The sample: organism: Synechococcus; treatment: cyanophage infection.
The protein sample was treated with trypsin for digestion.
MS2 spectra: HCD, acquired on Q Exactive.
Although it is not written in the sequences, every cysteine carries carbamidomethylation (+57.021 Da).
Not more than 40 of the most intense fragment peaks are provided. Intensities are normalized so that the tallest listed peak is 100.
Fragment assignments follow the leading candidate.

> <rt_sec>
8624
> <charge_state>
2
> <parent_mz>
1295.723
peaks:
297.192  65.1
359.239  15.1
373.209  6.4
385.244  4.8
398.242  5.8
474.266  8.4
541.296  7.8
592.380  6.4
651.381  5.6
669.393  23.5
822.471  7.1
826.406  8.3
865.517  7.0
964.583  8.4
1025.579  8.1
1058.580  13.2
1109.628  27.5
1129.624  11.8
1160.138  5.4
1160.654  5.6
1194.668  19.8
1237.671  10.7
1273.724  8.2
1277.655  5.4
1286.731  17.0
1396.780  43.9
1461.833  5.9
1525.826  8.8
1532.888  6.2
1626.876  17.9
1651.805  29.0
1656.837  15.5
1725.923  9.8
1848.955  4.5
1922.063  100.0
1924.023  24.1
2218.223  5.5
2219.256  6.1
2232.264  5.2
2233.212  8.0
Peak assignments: 297.19 (int. PAK), 359.24 (y3), 373.21 (b4), 398.24 (int. TPAK), 474.27 (y4), 541.30 (b6), 592.38 (int. PAKPVV), 651.38 (b7-H2O), 669.39 (b7), 865.52 (b9), 964.58 (b10), 1025.58 (y20 2+), 1058.58 (y10), 1109.63 (y22 2+), 1129.62 (y11), 1160.14 (y23 2+), 1194.67 (b12), 1237.67 (y25-NH3 2+), 1273.72 (b13-H2O), 1286.73 (parent-H2O 2+), 1396.78 (y14), 1461.83 (b15), 1525.83 (y15), 1532.89 (b16), 1626.88 (y16), 1725.92 (y17), 1922.06 (y19), 2218.22 (y22)
Match: VTATPAKPVVTEPAVAPTLTTADAIR
Reliability: 0.90
Mods: none; Formula: C115H196N30O37